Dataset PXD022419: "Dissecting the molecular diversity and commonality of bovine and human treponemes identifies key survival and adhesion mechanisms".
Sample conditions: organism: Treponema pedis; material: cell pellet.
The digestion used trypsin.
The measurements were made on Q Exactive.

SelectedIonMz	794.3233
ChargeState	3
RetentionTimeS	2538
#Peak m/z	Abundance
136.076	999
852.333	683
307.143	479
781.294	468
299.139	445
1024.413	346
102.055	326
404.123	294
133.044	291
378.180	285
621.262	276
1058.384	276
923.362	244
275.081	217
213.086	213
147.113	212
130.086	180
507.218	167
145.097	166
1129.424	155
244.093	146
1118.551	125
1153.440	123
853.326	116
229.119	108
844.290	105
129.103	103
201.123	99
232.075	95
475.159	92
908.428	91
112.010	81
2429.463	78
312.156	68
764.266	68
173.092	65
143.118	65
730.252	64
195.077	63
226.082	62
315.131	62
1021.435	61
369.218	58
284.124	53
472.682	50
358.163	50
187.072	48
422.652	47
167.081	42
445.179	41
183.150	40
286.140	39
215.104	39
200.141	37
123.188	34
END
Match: YYGGC(cam)ENVDAVETAAC(cam)NEAC(cam)K
Est. probability: 0.99
Could also be: -
Modifications: carbamidomethylation on C5, carbamidomethylation on C16 and carbamidomethylation on C20
Share of listed intensity explained: 84%
Precursor neutral mass: 2379.948 Da
Assignments: E immonium = 102.055, y1-18 = 129.103, y1-17 = 130.086, C(cam) immonium = 133.044, Y immonium = 136.076, int. TA-28 = 145.097, y1 = 147.113, int. TA = 173.092, int. DA = 187.072, int. VE-28 = 201.123, int. EN-18 = 226.082, int. VE = 229.119, int. AC(cam) = 232.075, int. EN = 244.093, int. C(cam)N = 275.081, int. VDA = 286.140, a2 = 299.139, y2 = 307.143, int. NEA = 315.131, y3 = 378.180, int. C(cam)EN = 404.123, int. AC(cam)NE = 475.159, y4 = 507.218, y5 = 621.262, b6 = 730.252, y6-17 = 764.266, y6 = 781.294, b7 = 844.290, y7 = 852.333, y8 = 923.362, y9 = 1024.413, b9 = 1058.384, b10 = 1129.424, y10 = 1153.440